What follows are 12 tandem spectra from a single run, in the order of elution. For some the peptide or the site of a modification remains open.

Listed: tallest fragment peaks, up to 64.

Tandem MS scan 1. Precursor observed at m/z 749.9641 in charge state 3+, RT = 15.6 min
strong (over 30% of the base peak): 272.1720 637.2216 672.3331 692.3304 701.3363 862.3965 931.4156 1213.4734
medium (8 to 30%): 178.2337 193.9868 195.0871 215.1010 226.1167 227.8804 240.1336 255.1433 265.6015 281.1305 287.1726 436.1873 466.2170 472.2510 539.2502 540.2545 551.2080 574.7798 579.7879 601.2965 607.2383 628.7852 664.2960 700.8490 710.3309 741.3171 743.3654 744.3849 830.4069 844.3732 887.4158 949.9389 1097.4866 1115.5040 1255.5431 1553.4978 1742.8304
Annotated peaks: b2 = 195.09; y2-NH3 = 255.14; y2 = 272.17; y4 = 472.25; y5 = 601.30; y6 = 672.33; y7 = 743.37; y8 = 830.41; y9 = 887.42
Peptide matches:
1) GHPS(ph)AGAEEEGGSDGSAAEAEPR, probability 50%
2) GHPSAGAEEEGGS(ph)DGSAAEAEPR, probability 40%

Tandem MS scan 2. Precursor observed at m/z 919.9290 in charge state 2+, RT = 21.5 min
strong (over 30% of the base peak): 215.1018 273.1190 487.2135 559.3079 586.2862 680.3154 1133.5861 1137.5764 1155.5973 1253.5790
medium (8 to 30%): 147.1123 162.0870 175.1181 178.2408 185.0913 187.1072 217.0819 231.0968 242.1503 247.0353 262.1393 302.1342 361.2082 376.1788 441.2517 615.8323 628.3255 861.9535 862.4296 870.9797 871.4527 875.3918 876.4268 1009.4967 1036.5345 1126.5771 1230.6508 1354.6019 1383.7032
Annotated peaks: y1 = 147.11; int PS = 185.09; a2 = 187.11; b2 = 215.10; y2 = 262.14; int SGQ = 273.12; b3 = 302.13; y3 = 361.21; b5 = 487.21; y5 = 559.31; b6 = 586.29; y6-H3PO4 = 628.33; b11-NH3 = 1009.50; y12-H3PO4 = 1155.60; y12 = 1253.58
Peptide matches:
1) DVSGQVPSAGKSS(ph)PTVDK, probability 85%
2) DVSGQVPSAGKS(ph)SPTVDK, probability 10%
Molecular formula: C73H124N21O32P; Bond coverage: 8 of 17

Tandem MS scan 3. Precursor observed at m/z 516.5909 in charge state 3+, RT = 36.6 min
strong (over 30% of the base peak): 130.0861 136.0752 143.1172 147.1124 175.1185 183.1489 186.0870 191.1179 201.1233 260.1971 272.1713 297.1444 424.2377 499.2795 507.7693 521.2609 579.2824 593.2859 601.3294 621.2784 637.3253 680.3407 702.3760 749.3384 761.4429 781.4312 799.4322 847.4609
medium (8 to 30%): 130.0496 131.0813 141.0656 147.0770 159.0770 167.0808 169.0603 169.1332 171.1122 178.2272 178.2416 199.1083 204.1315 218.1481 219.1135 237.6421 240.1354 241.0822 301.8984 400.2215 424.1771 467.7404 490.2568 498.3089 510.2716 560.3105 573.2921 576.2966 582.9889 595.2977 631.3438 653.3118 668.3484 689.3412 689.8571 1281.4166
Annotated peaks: y1 = 175.12; y2 = 272.17; y7 2+ = 400.22; y10-H2O 2+ = 560.31; y5 = 601.33; b5 = 621.28; y6 = 702.38; b6 = 749.34; y7-H2O = 781.43; y7 = 799.43
Peptide matches:
1) SRS(ph)PLQPTSEIPR, probability 75%
2) S(ph)RSPLQPTSEIPR, probability 25%

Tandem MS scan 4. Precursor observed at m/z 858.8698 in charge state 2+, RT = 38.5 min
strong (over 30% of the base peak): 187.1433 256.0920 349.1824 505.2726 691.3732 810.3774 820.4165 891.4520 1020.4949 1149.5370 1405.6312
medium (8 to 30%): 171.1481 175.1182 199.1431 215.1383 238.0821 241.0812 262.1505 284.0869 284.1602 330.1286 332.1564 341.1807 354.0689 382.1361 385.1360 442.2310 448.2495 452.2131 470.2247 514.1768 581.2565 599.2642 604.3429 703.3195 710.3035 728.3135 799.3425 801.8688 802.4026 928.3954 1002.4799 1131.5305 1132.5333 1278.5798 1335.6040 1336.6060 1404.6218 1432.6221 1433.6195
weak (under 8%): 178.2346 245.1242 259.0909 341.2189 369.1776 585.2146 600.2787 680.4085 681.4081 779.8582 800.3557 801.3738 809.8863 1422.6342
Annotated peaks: y1 = 175.12; a2 = 187.14; b2 = 215.14; int EE-H2O = 241.08; y2-NH3 = 245.12; int EE = 259.09; y2 = 262.15; b3-H3PO4 = 284.16; int EEA = 330.13; y3-NH3 = 332.16; b4-H3PO4 = 341.18; y3 = 349.18; int S(ph)GE = 354.07; b3 = 382.14; y4 = 448.25; b5-H3PO4 = 470.22; y5 = 505.27; b6-H3PO4 = 599.26; y6 = 604.34; y7 = 691.37; b7-H3PO4 = 728.31; b8-H3PO4 = 799.34; y8-H2O = 802.40; parent-H3PO4 2+ = 809.89; y8 = 820.42; y9 = 891.45; b9-H3PO4 = 928.40; y10-H2O = 1002.48; y10 = 1020.49; y11-H2O = 1131.53; y11-H2O M+1 = 1132.53; y11 = 1149.54; y12 = 1278.58; y13 = 1335.60; y13 M+1 = 1336.61; y14-H3PO4 = 1404.62; y14-H3PO4 M+1 = 1405.63
Peptide matches:
1) TLS(ph)GEEEAESVGVSSR, probability 95%
2) T(ph)LSGEEEAESVGVSSR, probability 5%
Molecular formula: C65H110N19O33P; Bond coverage: 14 of 15

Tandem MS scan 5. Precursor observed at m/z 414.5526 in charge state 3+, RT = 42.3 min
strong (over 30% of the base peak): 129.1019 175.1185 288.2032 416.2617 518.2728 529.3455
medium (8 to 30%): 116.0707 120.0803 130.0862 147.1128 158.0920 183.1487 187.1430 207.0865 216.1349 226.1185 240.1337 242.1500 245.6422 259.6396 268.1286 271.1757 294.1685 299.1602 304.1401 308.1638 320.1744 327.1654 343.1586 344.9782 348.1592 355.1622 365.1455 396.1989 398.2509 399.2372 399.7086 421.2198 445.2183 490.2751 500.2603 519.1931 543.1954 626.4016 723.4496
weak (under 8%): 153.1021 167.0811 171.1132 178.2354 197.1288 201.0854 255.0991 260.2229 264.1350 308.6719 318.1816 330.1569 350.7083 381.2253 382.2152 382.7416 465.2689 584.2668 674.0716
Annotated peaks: y1-NH3 = 158.09; y1 = 175.12; a2 = 187.14; b2-H2O = 197.13; int LQ = 242.15; b5-H3PO4 2+ = 259.64; y2-NH3 = 271.18; y2 = 288.20; b6-H3PO4 2+ = 308.16; y3-H2O = 398.25; y3-NH3 = 399.24; y3 = 416.26; b4-H3PO4 = 421.22; y8-H3PO4 2+ = 465.27; b5-H3PO4 = 518.27; b4 = 519.19; y4 = 529.35; y5 = 626.40; y6 = 723.45
Peptide matches:
1) TLHS(ph)PPLQLR, probability 95%
2) T(ph)LHSPPLQLR, probability 5%
Molecular formula: C52H89N16O17P; Bond coverage: 6 of 9

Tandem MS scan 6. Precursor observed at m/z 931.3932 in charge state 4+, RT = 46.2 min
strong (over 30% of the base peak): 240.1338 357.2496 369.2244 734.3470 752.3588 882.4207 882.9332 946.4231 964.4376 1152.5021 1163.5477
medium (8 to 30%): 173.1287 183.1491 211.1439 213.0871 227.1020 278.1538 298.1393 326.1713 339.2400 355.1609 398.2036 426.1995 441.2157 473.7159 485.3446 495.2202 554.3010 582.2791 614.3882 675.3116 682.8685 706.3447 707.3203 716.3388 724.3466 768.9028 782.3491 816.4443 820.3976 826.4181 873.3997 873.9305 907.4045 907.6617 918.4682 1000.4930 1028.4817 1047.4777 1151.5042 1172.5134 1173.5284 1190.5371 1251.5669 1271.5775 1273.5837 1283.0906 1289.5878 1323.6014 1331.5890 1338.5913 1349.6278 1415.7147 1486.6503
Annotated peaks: b2-H2O = 240.13; int PEV = 326.17; y3-H2O = 339.24; y3 = 357.25; b8-H2O 2+ = 473.72; y4 = 485.34; int EDLH = 495.22; y10-H3PO4 2+ = 582.28; y5 = 614.39; y12-H3PO4 2+ = 675.31; b6-H2O = 734.35; b6 = 752.36; y7 = 816.44; b8-H2O = 946.42; b8 = 964.44; y9-H3PO4 = 1000.49; y10-H3PO4 = 1163.55; b10-H2O = 1172.51; b10 = 1190.54; b11-H2O = 1271.58; y12-H3PO4 = 1349.63
Peptide matches:
1) EKEDLHPDPEVQS(ph)AKDETFGEYS(ph)DSDEKPLK, probability 70%
2) EKEDLHPDPEVQSAKDET(ph)FGEYS(ph)DSDEKPLK, probability 20%

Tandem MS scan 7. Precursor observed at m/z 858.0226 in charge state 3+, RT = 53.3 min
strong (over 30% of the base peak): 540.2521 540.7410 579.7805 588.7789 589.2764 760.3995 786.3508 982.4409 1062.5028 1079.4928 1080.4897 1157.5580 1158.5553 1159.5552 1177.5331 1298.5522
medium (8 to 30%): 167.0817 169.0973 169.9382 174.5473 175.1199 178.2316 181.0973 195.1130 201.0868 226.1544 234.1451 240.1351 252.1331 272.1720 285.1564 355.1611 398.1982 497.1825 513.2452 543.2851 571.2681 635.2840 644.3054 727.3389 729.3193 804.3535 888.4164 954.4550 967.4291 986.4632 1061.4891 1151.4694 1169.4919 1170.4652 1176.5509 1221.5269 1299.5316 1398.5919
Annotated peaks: b2 = 226.15; y2 = 234.15; int PPG = 252.13; b4 = 398.20; y12 2+ = 540.25; y13-H2O 2+ = 579.78; y13 2+ = 588.78; y13 2+ M+1 = 589.28; b8-H2O = 786.35; b8 = 804.35; b9 = 967.43; y11 = 982.44; y12-H2O = 1061.49; y12 = 1079.49; y12 M+1 = 1080.49; b11-H3PO4 = 1151.47; y13-H2O = 1158.56; y13-H2O M+1 = 1159.56; y13 = 1176.55
Peptide matches:
1) KPGDGDSFYS(ph)DFPPGGSTNSASSSK, probability 85%
Molecular formula: C106H155N28O45P; Bond coverage: 8 of 24

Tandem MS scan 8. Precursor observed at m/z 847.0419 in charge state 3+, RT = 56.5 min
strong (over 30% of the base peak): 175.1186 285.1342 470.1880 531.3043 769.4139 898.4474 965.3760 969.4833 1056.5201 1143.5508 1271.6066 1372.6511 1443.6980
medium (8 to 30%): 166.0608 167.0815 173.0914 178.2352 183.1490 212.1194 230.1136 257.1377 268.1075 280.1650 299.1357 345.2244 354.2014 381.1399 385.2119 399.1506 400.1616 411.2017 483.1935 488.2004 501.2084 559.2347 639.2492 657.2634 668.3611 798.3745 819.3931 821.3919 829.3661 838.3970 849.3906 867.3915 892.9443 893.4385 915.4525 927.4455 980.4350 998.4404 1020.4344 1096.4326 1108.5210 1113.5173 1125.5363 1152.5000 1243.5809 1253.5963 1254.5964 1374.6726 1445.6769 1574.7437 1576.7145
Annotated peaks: int AT = 173.09; y1 = 175.12; int TQ = 230.11; a2 = 257.14; b2 = 285.13; y3 = 345.22; y6 2+ = 385.21; b3 = 400.16; b8 2+ = 483.19; b4 = 501.21; y4 = 531.30; b6-H3PO4 = 657.26; y5 = 668.36; y6 = 769.41; b8-H3PO4 = 867.39; y16 2+ = 892.94; y16 2+ M+1 = 893.44; y7 = 898.45; y17-H3PO4 2+ = 927.45; b8 = 965.38; y8 = 969.48; b9-H3PO4 = 998.44; y9 = 1056.52; b9 = 1096.43; y10-H2O = 1125.54; y10 = 1143.55; y11-H2O = 1253.60; y11-NH3 = 1254.60; y11 = 1271.61; y12 = 1372.65; y13 = 1443.70; y14 = 1574.74
Peptide matches:
1) FHDTSS(ph)PLMATQSSAETHWAVR, probability 90%
2) FHDTS(ph)SPLMATQSSAETHWAVR, probability 5%
Molecular formula: C106H160N31O38PS; Bond coverage: 17 of 21

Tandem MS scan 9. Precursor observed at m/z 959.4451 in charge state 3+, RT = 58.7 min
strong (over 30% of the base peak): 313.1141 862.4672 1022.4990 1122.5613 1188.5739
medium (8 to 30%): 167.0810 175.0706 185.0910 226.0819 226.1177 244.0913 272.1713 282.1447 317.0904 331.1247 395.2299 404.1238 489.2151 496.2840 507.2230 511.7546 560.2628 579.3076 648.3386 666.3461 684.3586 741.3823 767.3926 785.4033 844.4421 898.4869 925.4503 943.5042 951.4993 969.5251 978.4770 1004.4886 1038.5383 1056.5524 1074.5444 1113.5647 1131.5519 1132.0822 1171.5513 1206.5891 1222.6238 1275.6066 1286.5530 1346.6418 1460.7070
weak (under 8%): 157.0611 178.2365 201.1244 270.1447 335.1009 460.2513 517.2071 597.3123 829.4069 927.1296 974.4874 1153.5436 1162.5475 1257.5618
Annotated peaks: b2-H2O = 157.06; int PS-H2O = 167.08; b2 = 175.07; int PS = 185.09; int SL = 201.12; y2 = 272.17; int PPS = 282.14; b3-H2O = 317.09; b3 = 335.10; int SLPP = 395.23; b4-H2O = 404.12; y4 = 460.25; y10 2+ = 511.75; b5-H2O = 517.21; y5-H2O = 579.31; y5 = 597.31; y9 = 925.45; y10-H2O = 1004.49; y10 = 1022.50; y23-H3PO4 2+ = 1122.56; y23-H2O 2+ = 1162.55; y23 2+ = 1171.55; y12-H3PO4 = 1188.57; y25-H3PO4 2+ = 1222.62; y13-H3PO4 = 1275.61; y12 = 1286.55; y14-H3PO4 = 1346.64
Peptide matches:
1) SSC(cam)SLPPSLTTSTLASPS(ph)PPSSGHSTPR, probability 85%
Molecular formula: C116H191N34O47PS; Bond coverage: 9 of 27

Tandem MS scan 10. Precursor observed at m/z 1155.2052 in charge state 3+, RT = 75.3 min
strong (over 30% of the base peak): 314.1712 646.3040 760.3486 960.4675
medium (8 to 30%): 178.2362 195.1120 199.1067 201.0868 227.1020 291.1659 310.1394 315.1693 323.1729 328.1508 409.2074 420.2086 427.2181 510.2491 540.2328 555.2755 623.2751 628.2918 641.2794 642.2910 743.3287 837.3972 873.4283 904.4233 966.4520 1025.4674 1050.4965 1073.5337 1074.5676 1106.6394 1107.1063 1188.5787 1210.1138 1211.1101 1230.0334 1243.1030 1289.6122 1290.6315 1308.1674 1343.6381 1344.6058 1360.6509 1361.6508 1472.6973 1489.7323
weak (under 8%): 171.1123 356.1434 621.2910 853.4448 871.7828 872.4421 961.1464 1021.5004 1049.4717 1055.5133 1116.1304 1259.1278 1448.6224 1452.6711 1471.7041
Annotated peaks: int TP-CO = 171.11; int TP = 199.11; b2 = 201.09; int PE = 227.10; y3 = 291.17; int PET-H2O = 310.14; b3 = 314.17; int PET = 328.15; int PEE = 356.14; y4 = 420.21; int PVET = 427.22; int PETVQ = 555.28; y6-H2O = 628.29; y6 = 646.30; y7-NH3 = 743.33; y7 = 760.35; y8 = 873.43; y9 = 960.47; b10-H3PO4 = 1025.47; y10 = 1073.53; y11 = 1188.58; y12 = 1289.61; y13-NH3 = 1343.64; y13 = 1360.65; y13 M+1 = 1361.65; b13 = 1448.62; y14-NH3 = 1471.70; y14-NH3 M+1 = 1472.70
Peptide matches:
1) AELAPETTET(ph)PVETPETVQATDLSLNPEEGSK, probability 45%
2) AELAPET(ph)TETPVETPETVQATDLSLNPEEGSK, probability 15%
3) AELAPETT(ph)ETPVETPETVQATDLSLNPEEGSK, probability 15%
4) AELAPETTETPVET(ph)PETVQATDLSLNPEEGSK, probability 10%

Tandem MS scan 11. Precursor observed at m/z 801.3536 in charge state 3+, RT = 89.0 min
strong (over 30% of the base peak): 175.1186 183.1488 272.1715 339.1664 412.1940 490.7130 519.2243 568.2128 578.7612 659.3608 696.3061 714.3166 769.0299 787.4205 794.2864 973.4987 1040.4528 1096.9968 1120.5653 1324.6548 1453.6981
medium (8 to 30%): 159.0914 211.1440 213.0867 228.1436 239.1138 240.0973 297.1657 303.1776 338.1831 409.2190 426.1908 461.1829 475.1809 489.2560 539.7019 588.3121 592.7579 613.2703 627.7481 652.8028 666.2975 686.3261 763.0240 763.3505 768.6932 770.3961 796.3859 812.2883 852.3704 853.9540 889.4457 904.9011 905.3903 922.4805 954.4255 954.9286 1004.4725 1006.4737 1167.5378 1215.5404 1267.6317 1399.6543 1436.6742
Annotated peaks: W immonium = 159.09; y1 = 175.12; b2 = 228.14; int TH = 239.11; b3-H3PO4 = 297.17; y2 = 303.18; b4-H3PO4 = 412.19; b8-H3PO4 2+ = 426.19; b8 2+ = 475.18; y3 = 489.26; b9-H3PO4 2+ = 490.71; b10-H3PO4 2+ = 519.22; b9 2+ = 539.70; b10 2+ = 568.21; b11-H3PO4 2+ = 592.76; b6-H3PO4 = 613.27; y5 = 659.36; b12-H3PO4 2+ = 666.30; b7-H3PO4 = 714.32; parent-H3PO4 3+ = 768.69; parent-H3PO4 3+ M+1 = 769.03; y6-NH3 = 770.40; y6 = 787.42; b7-H2O = 794.29; b7 = 812.29; y7 = 973.50; y8 = 1120.57; y9 = 1267.63; y10 = 1324.65; y11-NH3 = 1436.67; y11 = 1453.70
Peptide matches:
1) RAS(ph)DSNTHEGFFWQGLWQR, probability 95%
Molecular formula: C104H145N32O33P; Bond coverage: 12 of 18

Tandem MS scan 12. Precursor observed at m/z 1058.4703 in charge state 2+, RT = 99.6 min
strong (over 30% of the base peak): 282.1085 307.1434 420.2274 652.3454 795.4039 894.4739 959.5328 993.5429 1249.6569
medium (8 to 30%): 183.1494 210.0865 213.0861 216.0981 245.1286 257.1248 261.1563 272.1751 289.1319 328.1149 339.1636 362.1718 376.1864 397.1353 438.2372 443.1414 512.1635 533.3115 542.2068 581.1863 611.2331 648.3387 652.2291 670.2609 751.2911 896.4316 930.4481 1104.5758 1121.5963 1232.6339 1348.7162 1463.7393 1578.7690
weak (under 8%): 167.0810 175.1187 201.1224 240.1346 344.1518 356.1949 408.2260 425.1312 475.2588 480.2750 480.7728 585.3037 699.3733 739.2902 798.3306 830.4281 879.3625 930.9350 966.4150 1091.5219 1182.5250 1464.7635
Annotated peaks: int PD = 213.09; int QQ = 257.12; y2-H2O = 289.13; y2 = 307.14; int PDD = 328.11; int VQQ = 356.19; int VFD = 362.17; int FDL = 376.19; y3 = 420.23; int PDDD = 443.14; y4 = 533.31; int PDDDV = 542.21; y5 = 648.34; y6 = 795.40; y7 = 894.47; y16-H3PO4 2+ = 930.45; y8 = 993.54; y9-NH3 = 1104.58; y9 = 1121.60; y10-NH3 = 1232.63; y10 = 1249.66; y11 = 1348.72; y12 = 1463.74; y13 = 1578.77
Peptide matches:
1) ASS(ph)PDDDVQQVVFDLIC(cam)K, probability 95%
2) AS(ph)SPDDDVQQVVFDLIC(cam)K, probability 5%
Molecular formula: C87H139N22O35PS; Bond coverage: 12 of 17

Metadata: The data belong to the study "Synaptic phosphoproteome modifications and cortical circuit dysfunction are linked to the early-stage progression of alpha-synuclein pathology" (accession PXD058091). Organism(s): Mus musculus. Conditions of this sample: strain: C57; material: sensorimotor cortex homogenate; treatment: alpha-synuclein preformed fibrils; time: 3 months post-injection; extract: phosphopeptide enrichment (PolyMAC). The proteins were cleaved with trypsin. Acquired on Orbitrap Fusion Lumos with HCD.